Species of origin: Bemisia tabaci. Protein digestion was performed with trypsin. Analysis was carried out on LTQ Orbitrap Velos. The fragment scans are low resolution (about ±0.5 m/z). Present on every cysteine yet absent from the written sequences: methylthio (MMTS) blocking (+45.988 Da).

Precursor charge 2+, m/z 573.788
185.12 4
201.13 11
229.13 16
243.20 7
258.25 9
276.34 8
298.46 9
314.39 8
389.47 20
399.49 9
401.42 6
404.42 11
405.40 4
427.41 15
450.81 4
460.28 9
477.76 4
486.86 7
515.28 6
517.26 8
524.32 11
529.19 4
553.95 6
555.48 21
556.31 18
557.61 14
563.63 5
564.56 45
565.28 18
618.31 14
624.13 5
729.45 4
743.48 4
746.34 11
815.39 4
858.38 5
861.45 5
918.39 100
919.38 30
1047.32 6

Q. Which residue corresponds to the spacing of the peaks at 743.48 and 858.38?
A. The difference is 114.90, which corresponds to aspartate (D), residue mass 115.03.

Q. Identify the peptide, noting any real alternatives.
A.
1. VEGDQTIDAAK: near certain

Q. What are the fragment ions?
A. 918.39 (y9); 564.56 (parent-18(2+)); 919.38 (y9+i); 229.13 (b2); 618.31 (y6); 746.34 (y7); 201.13 (a2 or y2-17); 524.32 (y10(2+)); 258.25 (a3); 517.26 (y5); 1047.32 (y10); 515.28 (y10-18(2+)); 861.45 (y8); 858.38 (b8); 743.48 (b7); 729.45 (y7-17); 529.19 (b5); 450.81 (y9-18(2+))

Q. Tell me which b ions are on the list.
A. b2, b5, b7 and b8.

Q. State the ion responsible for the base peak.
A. The peak at m/z 918.39 comes from y9, that is, the last 9 residues (GDQTIDAAK), charge 1+.

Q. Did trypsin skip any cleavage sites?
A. There are none.